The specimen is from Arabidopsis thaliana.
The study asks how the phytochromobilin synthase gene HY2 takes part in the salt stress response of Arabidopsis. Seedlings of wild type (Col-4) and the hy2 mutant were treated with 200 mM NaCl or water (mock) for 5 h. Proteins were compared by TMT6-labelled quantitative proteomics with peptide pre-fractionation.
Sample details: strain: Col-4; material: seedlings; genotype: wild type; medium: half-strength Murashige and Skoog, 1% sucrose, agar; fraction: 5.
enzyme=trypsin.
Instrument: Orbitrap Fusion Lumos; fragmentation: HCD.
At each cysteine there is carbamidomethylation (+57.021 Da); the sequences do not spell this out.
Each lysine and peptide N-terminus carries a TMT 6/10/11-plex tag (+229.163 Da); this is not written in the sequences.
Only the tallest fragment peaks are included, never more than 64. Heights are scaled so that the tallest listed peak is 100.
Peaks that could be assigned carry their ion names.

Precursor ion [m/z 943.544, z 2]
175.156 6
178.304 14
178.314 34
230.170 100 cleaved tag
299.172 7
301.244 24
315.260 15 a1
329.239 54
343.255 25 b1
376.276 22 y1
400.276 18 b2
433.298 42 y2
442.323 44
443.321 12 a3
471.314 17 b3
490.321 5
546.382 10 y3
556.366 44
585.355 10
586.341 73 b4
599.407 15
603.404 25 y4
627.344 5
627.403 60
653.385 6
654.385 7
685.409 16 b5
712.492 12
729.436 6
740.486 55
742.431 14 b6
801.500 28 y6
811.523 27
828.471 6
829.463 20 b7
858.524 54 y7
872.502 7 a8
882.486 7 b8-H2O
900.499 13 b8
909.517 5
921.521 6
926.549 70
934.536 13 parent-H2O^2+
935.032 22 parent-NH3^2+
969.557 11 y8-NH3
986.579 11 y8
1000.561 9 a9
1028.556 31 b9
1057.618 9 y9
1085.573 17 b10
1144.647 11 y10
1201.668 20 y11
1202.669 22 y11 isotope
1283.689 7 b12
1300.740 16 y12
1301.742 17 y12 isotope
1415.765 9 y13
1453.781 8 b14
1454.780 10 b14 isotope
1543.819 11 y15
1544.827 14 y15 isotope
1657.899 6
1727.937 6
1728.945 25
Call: LGAN[Deamidated]VGSAQGPTGLGK
Assignment confidence: 0.99
PTMs: deamidation on N4; Explained intensity: 58%; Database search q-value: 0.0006; Taxon: Arabidopsis thaliana; Observed mass: 1885.073 Da; Order not fixed by the main ion series: P11-T12